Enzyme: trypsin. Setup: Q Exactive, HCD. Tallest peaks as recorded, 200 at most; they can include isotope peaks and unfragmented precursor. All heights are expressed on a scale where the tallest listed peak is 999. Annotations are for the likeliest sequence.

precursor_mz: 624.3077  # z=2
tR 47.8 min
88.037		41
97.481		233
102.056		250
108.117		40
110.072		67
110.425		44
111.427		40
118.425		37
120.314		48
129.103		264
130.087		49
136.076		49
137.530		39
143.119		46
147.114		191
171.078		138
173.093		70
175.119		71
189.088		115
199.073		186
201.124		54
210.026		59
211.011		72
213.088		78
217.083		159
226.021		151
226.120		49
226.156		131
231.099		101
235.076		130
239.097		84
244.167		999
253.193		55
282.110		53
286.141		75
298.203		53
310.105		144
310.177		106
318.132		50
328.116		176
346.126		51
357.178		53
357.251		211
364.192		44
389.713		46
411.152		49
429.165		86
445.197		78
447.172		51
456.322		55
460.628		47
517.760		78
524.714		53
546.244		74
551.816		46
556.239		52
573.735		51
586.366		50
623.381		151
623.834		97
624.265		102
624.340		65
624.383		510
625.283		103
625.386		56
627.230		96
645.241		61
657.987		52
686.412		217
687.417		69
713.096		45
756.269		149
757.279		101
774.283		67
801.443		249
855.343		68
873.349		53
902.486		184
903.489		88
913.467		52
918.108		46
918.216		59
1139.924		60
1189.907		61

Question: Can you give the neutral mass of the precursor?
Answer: Mass (neutral) 1246.601 Da, computed as (m/z − 1.00728) × 2.

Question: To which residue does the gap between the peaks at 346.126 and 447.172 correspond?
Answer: Gap 101.046: threonine (T), residue mass 101.048.

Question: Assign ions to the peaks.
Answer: y1 +K = 147.114 | y2 +P = 244.167 | y3 +I = 357.251 | y4 +V = 456.322 | y6 +TE = 686.412 | y7 +D = 801.443 | y8 +T = 902.486 | b2 +ES = 217.083 | b3 +E = 346.126 | b4 +T = 447.172 | y1-H2O = 129.103 | y1-NH3 = 130.087 | y2-H2O = 226.156 | b2-H2O = 199.073 | b3-H2O = 328.116 | b4-H2O = 429.165 | b6-H2O = 645.241 | b7-H2O = 774.283 | b8-H2O = 873.349 | a1 = 102.056 | a2 = 189.088 | a3 = 318.132 | internal-ET-H2O = 213.088 | internal-ET = 231.099 | internal-DTEV = 445.197 | y6 iso1 = 687.417 | y8 iso1 = 903.489

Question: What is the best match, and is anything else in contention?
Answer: ESETDTEVIPK
How sure: very high

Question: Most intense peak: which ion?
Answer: The signal at m/z 244.167 corresponds to y2, namely the last 2 residues (PK), charge 1+.

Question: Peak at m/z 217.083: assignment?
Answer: What appears at m/z 217.083 is b2, namely the first 2 residues (ES), charge 1+.

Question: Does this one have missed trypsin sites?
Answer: Missed sites: 0.

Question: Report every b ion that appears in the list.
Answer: b2, b3 and b4.